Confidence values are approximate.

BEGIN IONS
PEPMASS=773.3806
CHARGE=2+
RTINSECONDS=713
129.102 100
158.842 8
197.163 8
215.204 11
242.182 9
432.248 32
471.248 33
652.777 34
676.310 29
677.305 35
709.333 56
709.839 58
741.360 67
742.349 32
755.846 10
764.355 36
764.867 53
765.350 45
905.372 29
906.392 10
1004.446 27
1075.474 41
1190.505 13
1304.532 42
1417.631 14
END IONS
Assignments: 432.25: y3 +REK, 676.31: y5 +ED, 905.37: y7 +ND, 1004.45: y8 +V, 1075.47: y9 +A, 1190.51: y10 +D, 652.78: y11(2+) +N, 1417.63: y12 +I, 242.18: b2 +KI, 471.25: b4 +ND, 764.36: p-H2O(2+)
Match: KINDAVNDEDREK (0.99)
Theoretical neutral mass: 1544.7431 Da
Mass error: +2.3 ppm
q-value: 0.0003
Measured neutral mass: 1544.747 Da

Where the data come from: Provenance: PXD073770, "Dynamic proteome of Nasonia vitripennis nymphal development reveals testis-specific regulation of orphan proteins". The analysed material came from Nasonia vitripennis. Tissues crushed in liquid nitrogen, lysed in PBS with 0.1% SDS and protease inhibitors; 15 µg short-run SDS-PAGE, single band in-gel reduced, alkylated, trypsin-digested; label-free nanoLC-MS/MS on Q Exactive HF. The protease here was trypsin. Which instrument? Q Exactive HF.